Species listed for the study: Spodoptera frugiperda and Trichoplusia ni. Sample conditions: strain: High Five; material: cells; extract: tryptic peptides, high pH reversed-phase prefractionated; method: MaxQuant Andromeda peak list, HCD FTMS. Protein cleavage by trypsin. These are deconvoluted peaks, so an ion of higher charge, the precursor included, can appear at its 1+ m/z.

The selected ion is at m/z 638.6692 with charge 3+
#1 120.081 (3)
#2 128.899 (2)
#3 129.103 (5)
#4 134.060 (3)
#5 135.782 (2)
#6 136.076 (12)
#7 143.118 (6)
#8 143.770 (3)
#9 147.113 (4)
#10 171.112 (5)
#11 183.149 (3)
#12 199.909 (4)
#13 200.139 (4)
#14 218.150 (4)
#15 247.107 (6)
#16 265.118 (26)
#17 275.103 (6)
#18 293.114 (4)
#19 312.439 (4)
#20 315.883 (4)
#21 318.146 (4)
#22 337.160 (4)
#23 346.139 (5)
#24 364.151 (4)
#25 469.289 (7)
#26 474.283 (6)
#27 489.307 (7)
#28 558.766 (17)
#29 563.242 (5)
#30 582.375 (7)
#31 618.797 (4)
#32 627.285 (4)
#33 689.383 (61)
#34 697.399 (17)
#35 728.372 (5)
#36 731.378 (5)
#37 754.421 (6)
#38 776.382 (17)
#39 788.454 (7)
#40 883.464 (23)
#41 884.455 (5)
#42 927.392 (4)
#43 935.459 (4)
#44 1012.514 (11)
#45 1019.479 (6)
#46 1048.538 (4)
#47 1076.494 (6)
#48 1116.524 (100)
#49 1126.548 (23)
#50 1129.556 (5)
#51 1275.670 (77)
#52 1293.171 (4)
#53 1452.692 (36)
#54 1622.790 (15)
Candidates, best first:
1. RQALLN[+0.9840]GEENVAEAASIK | very high
Modified residues: deamidation on N6 | Precursor error: +0.2 ppm | Intensity explained: 29% | Bonds covered: 10 of 17 | Order not fixed by the main ion series: R1-L4, A12-E13, A14-I17
Fragment matches: {"129.103": "y_1-H2O", "147.113": "y_1", "469.289": "b_4", "489.307": "y_5", "582.375": "b_5", "689.383": "y_7", "697.399": "b_6", "754.421": "b_7", "788.454": "y_8", "883.464": "b_8", "884.455": "b_17 2+", "1012.514": "b_9", "1126.548": "b_10"}